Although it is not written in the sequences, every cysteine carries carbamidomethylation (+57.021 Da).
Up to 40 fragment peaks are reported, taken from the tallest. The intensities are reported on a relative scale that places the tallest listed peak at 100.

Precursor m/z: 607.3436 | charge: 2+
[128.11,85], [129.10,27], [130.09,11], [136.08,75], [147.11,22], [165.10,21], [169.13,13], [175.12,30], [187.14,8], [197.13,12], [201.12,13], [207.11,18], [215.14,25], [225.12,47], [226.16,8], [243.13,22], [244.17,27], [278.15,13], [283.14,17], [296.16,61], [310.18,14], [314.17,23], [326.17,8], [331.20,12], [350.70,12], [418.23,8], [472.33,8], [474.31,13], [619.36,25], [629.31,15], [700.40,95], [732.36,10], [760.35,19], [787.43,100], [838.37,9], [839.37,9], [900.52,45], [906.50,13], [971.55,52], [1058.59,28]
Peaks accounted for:
- y1 +R, 175.12
- y4 +VIS, 474.31
- y6 +PE, 700.40
- y6++, 350.70
- y7 +S, 787.43
- y8 +L, 900.52
- y9 +A, 971.55
- y10 +S, 1058.59
- b2 +[Acetyl]-LS, 243.13
- b3 +A, 314.17
- b2-H2O, 225.12
- b3-H2O, 296.16
- a1, 128.11
- a2, 215.14
- int LS, 201.12
- int PEV, 326.17
Peptide matches:
1. [Acetyl]-LSALSPEVISR	85%
Modified residues: acetylation on the N-terminus | Stretches of unproven order: P6-E7, V8-S10

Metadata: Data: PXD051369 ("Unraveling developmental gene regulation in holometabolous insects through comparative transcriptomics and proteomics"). Sampled organism(s): Bombyx mori. Experimental condition: material: whole animal; time: pupa, day 3 post-pupation; stage: pupa. The sample was digested using trypsin. The mass spectrometer used was Orbitrap Exploris 480, with HCD as the fragmentation method.